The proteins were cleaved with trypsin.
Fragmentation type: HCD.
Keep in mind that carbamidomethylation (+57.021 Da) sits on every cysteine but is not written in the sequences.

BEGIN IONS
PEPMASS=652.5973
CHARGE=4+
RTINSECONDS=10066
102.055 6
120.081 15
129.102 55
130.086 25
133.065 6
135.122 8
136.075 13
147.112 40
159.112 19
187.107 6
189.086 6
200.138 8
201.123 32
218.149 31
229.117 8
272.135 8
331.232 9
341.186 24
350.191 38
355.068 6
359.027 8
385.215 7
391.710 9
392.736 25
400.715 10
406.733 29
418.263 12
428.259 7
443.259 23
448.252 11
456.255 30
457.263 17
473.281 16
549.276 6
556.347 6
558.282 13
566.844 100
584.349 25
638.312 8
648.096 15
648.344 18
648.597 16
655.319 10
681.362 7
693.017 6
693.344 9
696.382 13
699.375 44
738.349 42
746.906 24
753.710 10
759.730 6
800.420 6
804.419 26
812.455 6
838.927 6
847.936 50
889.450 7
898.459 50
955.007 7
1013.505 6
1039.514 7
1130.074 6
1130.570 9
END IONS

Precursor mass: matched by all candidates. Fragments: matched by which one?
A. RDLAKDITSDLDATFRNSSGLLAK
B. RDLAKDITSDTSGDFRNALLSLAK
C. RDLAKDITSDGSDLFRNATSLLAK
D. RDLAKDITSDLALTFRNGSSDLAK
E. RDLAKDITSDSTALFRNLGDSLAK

Answer B: RDLAKDITSDTSGDFRNALLSLAK. Matched ions (b and y): 20 for A, 23 for B, 20 for C, 19 for D and 20 for E.

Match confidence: 99%
Fragment annotation: 120.081 is F immonium, 129.102 is y1-18, 130.086 is y1-17, 147.112 is y1, 189.086 is int TS, 200.138 is y2-18, 201.123 is y2-17, 218.149 is y2, 229.117 is int DL, 272.135 is b2, 331.232 is y3, 341.186 is b6-18^2, 350.191 is b6^2, 385.215 is b3, 406.733 is b7^2, 418.263 is y4, 428.259 is a4, 448.252 is b8-18^2, 456.255 is b4, 549.276 is b10-18^2, 558.282 is b10^2, 566.844 is y10^2, 584.349 is b5, 648.096 is p-18^4, 648.344 is p-17^4, 648.597 is p-17^4 M+1, 655.319 is b18^3, 681.362 is b6-18, 693.017 is b19^3, 696.382 is y13^2, 699.375 is b6, 738.349 is b14^2, 746.906 is y14^2, 804.419 is y15^2, 812.455 is b7, 838.927 is y16-18^2, 847.936 is y16^2, 889.450 is y17-18^2, 898.459 is y17^2, 955.007 is y18^2, 1130.074 is b21-18^2, 1130.570 is b21-18^2 M+1